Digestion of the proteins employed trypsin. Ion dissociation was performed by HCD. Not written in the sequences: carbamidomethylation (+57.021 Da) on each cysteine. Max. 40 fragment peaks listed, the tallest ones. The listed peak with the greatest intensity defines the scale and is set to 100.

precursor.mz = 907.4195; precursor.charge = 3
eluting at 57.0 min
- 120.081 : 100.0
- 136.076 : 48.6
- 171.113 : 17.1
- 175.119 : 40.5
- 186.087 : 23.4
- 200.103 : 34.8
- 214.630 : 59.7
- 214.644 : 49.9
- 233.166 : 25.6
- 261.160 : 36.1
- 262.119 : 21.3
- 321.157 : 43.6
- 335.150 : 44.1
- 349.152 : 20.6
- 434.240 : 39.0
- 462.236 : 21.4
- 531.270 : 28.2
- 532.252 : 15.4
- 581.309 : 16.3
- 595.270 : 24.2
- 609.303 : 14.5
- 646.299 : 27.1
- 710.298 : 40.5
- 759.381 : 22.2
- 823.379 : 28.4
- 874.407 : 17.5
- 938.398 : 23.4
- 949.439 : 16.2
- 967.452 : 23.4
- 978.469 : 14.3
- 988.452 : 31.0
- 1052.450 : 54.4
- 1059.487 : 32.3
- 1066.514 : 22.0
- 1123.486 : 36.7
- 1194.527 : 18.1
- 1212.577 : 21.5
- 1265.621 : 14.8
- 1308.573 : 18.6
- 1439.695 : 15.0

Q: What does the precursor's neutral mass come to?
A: That works out to 2719.237 Da: (m/z − 1.00728) × 3.

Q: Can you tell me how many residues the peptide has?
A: Residue count: 25.

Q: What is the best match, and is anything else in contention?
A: GAGYLFGSDVVAQFNAANDIDM[Oxidation]ICR [almost certain]

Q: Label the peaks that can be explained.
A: 175.119: y1, 335.150: y2, 595.270: y4, 710.298: y5, 823.379: y6, 1052.450: y8, 1123.486: y9, 1194.527: y10, 1308.573: y11, 186.087: b3, 349.152: b4, 462.236: b5, 609.303: b6, 967.452: b10, 1066.514: b11, 1265.621: b13, 531.270: y4-CH4SO, 646.299: y5-CH4SO, 759.381: y6-CH4SO, 874.407: y7-CH4SO, 988.452: y8-CH4SO, 1059.487: y9-CH4SO, 949.439: b10-H2O, 321.157: a4, 434.240: a5, 581.309: a6, 171.113: int VA, 200.103: int AQ, 233.166: int LF-CO, 261.160: int LF, 262.119: int FN, 120.081: immonium F, 136.076: immonium Y